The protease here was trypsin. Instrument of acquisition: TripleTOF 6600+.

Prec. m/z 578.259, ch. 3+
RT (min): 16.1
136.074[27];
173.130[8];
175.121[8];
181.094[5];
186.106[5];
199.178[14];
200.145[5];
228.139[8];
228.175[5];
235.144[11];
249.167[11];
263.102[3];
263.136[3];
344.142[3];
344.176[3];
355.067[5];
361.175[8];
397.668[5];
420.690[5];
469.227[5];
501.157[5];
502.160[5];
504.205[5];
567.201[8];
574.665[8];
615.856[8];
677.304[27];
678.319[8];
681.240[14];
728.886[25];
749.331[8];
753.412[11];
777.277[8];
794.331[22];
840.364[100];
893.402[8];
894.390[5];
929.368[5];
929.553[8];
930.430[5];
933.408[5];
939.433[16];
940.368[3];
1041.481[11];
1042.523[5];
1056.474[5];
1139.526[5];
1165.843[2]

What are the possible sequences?
* YSNSDNIVYVGC(+57.02)GER - near certain, 99%

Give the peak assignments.
175.121 y1
181.094 y3^2
677.304 y6
840.364 y7
420.690 y7^2
939.433 y8
567.201 b5
681.240 b6
794.331 b7
893.402 b8
1056.474 b9
235.144 internal-VY-CO
263.136 internal-VY
136.074 imm Y

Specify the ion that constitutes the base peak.
The annotation at m/z 840.364 is y7, which stands for the last 7 residues (YVGCGER), charge 1+.